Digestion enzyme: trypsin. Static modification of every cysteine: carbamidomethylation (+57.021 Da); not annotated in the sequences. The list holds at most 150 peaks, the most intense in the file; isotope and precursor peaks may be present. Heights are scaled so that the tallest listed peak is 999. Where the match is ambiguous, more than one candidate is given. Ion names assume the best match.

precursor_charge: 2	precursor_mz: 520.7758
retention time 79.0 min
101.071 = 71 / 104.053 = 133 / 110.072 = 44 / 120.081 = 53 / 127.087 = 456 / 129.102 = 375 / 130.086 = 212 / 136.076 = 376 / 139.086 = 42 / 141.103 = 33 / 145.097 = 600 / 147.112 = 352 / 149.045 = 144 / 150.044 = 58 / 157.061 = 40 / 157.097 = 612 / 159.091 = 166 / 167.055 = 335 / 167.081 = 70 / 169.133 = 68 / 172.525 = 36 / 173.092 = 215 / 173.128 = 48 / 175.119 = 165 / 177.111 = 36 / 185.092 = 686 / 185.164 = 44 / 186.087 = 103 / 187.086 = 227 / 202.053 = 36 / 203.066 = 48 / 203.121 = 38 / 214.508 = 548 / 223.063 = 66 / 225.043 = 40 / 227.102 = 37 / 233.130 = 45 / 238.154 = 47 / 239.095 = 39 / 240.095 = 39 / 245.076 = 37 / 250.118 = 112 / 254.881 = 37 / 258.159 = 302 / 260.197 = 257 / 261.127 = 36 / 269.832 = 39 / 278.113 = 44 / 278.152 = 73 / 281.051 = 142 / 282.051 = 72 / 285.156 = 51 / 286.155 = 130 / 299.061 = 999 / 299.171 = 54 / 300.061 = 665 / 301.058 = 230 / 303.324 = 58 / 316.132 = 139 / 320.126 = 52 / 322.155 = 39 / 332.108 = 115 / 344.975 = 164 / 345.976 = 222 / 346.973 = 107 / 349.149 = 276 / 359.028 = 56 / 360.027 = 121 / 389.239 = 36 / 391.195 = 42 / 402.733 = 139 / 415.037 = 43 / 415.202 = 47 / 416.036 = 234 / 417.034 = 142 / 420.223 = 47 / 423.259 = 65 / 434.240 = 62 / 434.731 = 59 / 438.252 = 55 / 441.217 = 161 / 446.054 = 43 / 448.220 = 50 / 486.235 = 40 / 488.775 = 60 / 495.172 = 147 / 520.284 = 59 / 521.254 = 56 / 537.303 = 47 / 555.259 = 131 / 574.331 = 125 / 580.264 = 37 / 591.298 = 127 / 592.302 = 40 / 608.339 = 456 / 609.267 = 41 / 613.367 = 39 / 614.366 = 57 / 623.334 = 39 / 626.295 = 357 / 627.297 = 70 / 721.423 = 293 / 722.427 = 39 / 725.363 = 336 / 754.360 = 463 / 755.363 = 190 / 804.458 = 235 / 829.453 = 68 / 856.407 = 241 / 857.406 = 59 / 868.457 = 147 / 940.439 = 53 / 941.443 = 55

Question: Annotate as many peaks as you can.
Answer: 104.053 is M immonium, 129.102 is y1-H2O, 130.086 is y1-NH3, 136.076 is Y immonium, 145.097 is a2, 147.112 is y1, 173.092 is b2, 260.197 is y2, 299.171 is int(IAN), 320.126 is b3, 349.149 is int(ANY), 391.195 is int(NYL), 402.733 is y7-CH4SO²⁺, 415.202 is b4-H2O, 423.259 is y3, 434.731 is y7²⁺, 486.235 is b5-H2O, 488.775 is precursor-CH4SO²⁺, 537.303 is y4, 608.339 is y5, 721.423 is y6, 722.427 is y6 M+1, 804.458 is y7-CH4SO, 868.457 is y7

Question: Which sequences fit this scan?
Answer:
#1 TAM(+15.99)IANYLK (prob. 0.99)

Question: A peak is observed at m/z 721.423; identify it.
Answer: Peak m/z 721.423 -> y6: the last 6 residues (IANYLK), charge 1+.

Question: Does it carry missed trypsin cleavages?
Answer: Count: 0.

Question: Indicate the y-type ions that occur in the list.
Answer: y1, y2, y3, y4, y5, y6 and y7.